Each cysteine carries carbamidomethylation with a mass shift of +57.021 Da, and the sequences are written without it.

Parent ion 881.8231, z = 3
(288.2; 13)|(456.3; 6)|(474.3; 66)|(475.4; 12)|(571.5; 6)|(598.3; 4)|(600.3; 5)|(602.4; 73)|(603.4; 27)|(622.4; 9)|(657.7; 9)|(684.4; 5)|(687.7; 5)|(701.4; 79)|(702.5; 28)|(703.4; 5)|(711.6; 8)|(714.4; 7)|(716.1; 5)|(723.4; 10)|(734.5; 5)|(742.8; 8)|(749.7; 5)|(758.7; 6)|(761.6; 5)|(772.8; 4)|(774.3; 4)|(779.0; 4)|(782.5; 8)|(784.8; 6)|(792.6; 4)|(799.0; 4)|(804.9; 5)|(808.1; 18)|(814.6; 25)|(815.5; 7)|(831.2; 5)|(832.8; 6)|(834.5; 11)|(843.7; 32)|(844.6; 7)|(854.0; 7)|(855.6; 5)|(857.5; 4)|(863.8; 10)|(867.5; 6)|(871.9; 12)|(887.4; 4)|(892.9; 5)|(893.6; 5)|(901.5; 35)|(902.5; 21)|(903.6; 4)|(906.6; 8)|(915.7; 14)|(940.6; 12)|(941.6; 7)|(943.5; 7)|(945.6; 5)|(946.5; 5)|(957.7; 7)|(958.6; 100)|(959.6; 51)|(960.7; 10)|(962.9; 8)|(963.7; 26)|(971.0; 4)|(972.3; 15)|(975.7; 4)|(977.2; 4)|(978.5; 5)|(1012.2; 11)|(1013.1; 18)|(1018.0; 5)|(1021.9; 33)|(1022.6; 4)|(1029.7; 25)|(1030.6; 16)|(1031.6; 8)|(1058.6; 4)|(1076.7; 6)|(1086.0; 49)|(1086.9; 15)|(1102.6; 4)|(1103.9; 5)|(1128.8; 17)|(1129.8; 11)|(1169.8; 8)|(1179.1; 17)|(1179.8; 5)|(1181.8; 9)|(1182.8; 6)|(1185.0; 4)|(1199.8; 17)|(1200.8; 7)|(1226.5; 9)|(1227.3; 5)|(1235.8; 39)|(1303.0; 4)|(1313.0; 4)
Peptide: LGDKPTVYALEGSIAVAGSLVQWLR (confidence 99%)
Modifications: none; Chemical formula: C121H195N31O35; Calculated monoisotopic mass: 2642.4432 Da; Share of listed intensity explained: 66%; Order not shown by the fragments: L1-D3, K4-A9, E11-I14, L24-R25
Ion assignments: y2 at 288.2, y3-18 at 456.3, y3 at 474.3, y3 13C at 475.4, y4 at 602.4, y4 13C at 603.4, y5-17 at 684.4, y5 at 701.4, y5 13C at 702.5, b14^2+ at 723.4, b16^2+ at 808.1, y6 at 814.6, y6 13C at 815.5, b17-18^2+ at 834.5, b17^2+ at 843.7, b8-17 at 857.5, b18^2+ at 871.9, y7 at 901.5, y7 13C at 902.5, b19^2+ at 915.7, y8-18 at 940.6, b9 at 945.6, y8 at 958.6, y8 13C at 959.6, b20^2+ at 972.3, b21^2+ at 1021.9, y9 at 1029.7, y9 13C at 1030.6, b10 at 1058.6, b22^2+ at 1086.0, y10 at 1128.8, y10 13C at 1129.8, y22^2+ at 1179.8, y11-18 at 1181.8, y11 at 1199.8, y11 13C at 1200.8, b24-18^2+ at 1226.5

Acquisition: Species sampled: Cutibacterium granulosum DSM 20700. The protein sample was treated with trypsin for digestion. For these measurements the instrument was Orbitrap Fusion Lumos and fragmentation was done by CID. Fragment tolerance: 0.5 m/z.